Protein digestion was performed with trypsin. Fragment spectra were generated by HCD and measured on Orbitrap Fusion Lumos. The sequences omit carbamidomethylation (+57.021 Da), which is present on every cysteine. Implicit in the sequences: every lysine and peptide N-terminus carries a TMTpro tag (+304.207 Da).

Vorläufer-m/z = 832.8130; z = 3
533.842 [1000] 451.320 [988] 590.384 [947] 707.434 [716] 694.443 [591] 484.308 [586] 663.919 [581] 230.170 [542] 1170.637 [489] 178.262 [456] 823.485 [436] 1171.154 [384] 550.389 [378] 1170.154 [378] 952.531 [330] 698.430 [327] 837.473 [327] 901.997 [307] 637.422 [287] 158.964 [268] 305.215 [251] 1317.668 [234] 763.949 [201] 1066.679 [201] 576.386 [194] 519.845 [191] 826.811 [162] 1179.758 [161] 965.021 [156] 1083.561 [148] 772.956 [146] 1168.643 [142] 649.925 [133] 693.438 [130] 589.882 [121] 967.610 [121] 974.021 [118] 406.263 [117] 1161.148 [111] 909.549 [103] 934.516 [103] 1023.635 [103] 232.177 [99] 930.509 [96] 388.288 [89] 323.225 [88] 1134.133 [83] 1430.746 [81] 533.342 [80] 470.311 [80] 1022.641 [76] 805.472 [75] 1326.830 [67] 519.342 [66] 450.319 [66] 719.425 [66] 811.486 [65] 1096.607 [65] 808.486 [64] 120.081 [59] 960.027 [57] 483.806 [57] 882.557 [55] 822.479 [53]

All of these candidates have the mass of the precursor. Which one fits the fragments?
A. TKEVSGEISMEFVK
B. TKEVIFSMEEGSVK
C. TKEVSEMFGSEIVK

B, which is TKEVIFSMEEGSVK. Matched b and y ions per candidate: 9 for A, 24 for B and 9 for C.

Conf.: very strong
Assigned peaks:
y1 451.320
y2 550.389
y3 637.422
y4 694.443
y5 823.485
y6 952.531
y7 1083.561
y9 1317.668
y10 1430.746
b1 406.263
b3 967.610
b3²⁺ 484.308
b4 1066.679
b4²⁺ 533.842
b5 1179.758
b5²⁺ 590.384
b6 1326.830
b6²⁺ 663.919
b7²⁺ 707.434
b8²⁺ 772.956
b9²⁺ 837.473
b10²⁺ 901.997
b11²⁺ 930.509
b12²⁺ 974.021
y5-H2O 805.472
y6-H2O 934.516
b7-H2O²⁺ 698.430
b8-H2O²⁺ 763.949
b12-H2O²⁺ 965.021
prec-H2O³⁺ 826.811
immonium F 120.081
cleaved tag 305.215